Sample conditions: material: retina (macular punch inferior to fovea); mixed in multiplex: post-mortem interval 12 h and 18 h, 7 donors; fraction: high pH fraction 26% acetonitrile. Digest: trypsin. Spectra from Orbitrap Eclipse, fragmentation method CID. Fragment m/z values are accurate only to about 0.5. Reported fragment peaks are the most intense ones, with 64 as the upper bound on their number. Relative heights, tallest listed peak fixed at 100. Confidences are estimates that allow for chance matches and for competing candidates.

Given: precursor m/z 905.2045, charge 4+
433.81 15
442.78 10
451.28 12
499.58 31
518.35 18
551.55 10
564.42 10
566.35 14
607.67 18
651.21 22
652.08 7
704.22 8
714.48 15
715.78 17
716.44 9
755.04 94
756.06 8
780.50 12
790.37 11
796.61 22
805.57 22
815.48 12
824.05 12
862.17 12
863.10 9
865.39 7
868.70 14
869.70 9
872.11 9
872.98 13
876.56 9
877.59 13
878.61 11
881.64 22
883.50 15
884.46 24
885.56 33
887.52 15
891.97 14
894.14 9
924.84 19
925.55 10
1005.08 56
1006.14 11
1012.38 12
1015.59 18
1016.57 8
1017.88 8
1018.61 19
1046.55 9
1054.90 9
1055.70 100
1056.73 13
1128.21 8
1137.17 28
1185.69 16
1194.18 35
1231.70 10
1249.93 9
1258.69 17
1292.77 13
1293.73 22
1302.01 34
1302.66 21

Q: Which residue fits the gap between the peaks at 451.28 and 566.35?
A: The interval measures 115.07 and matches aspartate (D), residue mass 115.03.

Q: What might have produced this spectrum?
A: [+304.2071]-VNPVTSLSENYTC[+57.0215]SDSEESSEK[+304.2071]DK[+304.2071] (prob. 0.99)

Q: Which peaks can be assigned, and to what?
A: 1055.70 y13 2+ | 755.04 b11 2+ | 1005.08 y12 2+ | 1194.18 y15 2+ | 1302.01 y17 2+ or y6 | 885.56 b13 2+ | 1137.17 y14 2+ | 884.46 b6-H2O | 796.61 b12-H2O 2+ or y15 3+ | 881.64 y10 2+ | 805.57 b12 2+ | 518.35 b2 | 1015.59 b7 | 1258.69 y16 2+ | 714.48 b4 | 868.70 y17 3+ | 566.35 y2 | 815.48 b5 | 780.50 y8 2+ | 451.28 y1 | 824.05 y9 2+ | 564.42 y4 2+ | 1231.70 b9 | 876.56 b13-H2O 2+ | 704.22 y13 3+ | 1016.57 b7 isotope | 1128.21 y14-H2O 2+

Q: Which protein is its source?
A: cGMP-inhibited 3',5'-cyclic phosphodiesterase 3A (PDE3A, Q14432), residues 395 to 418.

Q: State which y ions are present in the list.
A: y1, y2, y4, y8, y9, y10, y12, y13, y14, y15, y16 and y17.

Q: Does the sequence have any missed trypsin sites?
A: Missed cleavage count: 1; located after K22.